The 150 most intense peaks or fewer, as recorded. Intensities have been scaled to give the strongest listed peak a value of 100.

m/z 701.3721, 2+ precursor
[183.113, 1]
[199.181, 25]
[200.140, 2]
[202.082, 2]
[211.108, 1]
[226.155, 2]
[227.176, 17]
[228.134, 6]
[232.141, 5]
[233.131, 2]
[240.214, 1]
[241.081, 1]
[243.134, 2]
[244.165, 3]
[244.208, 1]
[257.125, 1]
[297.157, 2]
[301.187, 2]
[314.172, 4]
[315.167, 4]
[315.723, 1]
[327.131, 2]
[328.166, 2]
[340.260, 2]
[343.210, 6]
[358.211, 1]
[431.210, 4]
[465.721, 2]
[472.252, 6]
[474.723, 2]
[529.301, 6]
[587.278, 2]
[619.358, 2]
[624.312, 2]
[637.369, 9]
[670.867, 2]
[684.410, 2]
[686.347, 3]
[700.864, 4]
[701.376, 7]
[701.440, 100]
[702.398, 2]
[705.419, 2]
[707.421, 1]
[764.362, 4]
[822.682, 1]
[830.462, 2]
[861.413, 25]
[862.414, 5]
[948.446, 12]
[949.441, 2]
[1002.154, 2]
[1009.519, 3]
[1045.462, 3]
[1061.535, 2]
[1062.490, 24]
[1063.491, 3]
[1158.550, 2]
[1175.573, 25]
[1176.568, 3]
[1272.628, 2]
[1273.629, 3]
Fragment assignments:
  343.21 y3
  472.25 y4
  764.36 y6
  861.41 y7
  431.21 y7^2+
  948.45 y8
  474.72 y8^2+
  1062.49 y9
  1175.57 y10
  227.18 b2
  340.26 b3
  465.72 y8-H2O^2+
  1045.46 y9-NH3
  1158.55 y10-NH3
  199.18 a2
  701.38 precursor^2+
  200.14 int(IN-CO)
  202.08 int(NS)
  228.13 int(IN)
  297.16 int(INS-H2O)
  315.17 int(INS)
  862.41 y7 iso1
  949.44 y8 iso1
  1063.49 y9 iso1
  1176.57 y10 iso1
Call: LIINSPYEEPAR, probability 0.99
Formula: C63H100N16O20 | Mass error: -0.2 ppm | Share of listed intensity explained: 51% | Taxon: Chlorobaculum tepidum | Order not shown by the fragments: Y7-E8, P10-R12

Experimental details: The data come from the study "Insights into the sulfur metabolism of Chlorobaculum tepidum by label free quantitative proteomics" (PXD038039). Species: Chlorobaculum tepidum TLS. The sample: material: whole cell lysate; time: 40 hours post incubation. Protein cleavage by trypsin. The data were collected using HCD fragmentation.